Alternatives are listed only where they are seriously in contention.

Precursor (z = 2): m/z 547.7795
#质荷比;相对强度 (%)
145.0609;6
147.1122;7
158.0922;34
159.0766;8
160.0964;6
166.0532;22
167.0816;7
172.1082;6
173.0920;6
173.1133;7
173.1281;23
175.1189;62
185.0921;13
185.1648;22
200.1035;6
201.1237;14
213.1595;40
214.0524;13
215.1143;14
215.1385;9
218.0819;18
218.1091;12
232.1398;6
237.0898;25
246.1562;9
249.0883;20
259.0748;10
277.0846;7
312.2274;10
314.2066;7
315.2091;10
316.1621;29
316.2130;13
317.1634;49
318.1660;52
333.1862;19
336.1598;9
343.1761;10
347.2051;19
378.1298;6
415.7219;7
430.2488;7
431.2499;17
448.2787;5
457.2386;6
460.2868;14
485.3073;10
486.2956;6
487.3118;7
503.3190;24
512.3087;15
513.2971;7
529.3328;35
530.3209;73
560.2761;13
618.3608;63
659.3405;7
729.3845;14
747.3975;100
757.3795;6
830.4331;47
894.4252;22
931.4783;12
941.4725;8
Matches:
#1 VTM[+15.9949]ESALTAR - secure
Modifications: oxidation on M3
Chemical formula: C44H79N13O17S
Precursor error: +0.6 ppm
Matched intensity: 37%
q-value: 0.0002
From protein: Unconventional myosin-Ic (MYO1C, O00159)
Position in protein: 34-43
Neutral mass: 1093.544 Da
Stretches of unproven order: V1-T2, S5-A6
Matched peaks: 158.0922 is y1-17 | 173.1281 is a2 | 175.1189 is y1 | 201.1237 is b2 | 246.1562 is y2 | 347.2051 is y3 | 378.1298 is TM[+15.9949]E internal | 460.2868 is y4 | 618.3608 is y6 | 729.3845 is y7-18 | 747.3975 is y7 | 830.4331 is y8-64 | 894.4252 is y8 | 931.4783 is y9-64

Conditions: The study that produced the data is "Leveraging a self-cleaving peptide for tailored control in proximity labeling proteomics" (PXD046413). The sample was prepared from Homo sapiens. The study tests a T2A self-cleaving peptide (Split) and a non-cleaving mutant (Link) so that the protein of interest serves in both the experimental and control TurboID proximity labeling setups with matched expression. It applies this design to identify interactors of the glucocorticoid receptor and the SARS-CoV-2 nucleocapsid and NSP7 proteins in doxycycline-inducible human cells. Sample conditions: material: cells; extract: streptavidin pull-down of biotinylated proteins. Protein digestion was performed with trypsin. The mass spectrometer was Q Exactive HF. Processing: isotope clusters collapsed and converted to charge 1; other peaks left as measured.